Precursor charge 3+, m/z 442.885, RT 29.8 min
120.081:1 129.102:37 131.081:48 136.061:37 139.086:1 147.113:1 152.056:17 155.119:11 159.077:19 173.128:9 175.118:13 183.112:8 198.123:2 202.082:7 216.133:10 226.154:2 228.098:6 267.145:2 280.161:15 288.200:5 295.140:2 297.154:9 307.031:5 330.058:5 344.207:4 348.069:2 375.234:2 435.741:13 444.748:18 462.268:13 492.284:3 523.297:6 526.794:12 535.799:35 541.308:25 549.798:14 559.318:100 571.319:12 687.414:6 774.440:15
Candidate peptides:
1. SAS[Phospho]LNSKPSSLR (80%)
2. SASLNS[Phospho]KPSSLR (15%)
Labelled peaks, taking the likeliest candidate:
- y5, 559.318
- a2, 131.081
- y10-H3PO4^2+, 535.799
- y5-H2O, 541.308
- b2, 159.077
- y8^2+, 444.748
- y7, 774.440
- y5^2+, 280.161
- y1, 175.118
- y8-H2O^2+, 435.741
- y4, 462.268
- y11-H3PO4^2+, 571.319
- internal-SK, 216.133
- internal-NS, 202.082
- b3-H3PO4, 228.098
- y6, 687.414
- y2, 288.200
- y6^2+, 344.207
- y9-H2O^2+, 492.284
- y3, 375.234
- internal-KP, 226.154
- internal-SK-H2O, 198.123

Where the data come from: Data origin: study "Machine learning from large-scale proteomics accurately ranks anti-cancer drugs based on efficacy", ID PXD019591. Sample species: Homo sapiens. The sample: material: cancer cell line. The protease here was trypsin. Tandem mass spectra were obtained on Q Exactive Plus.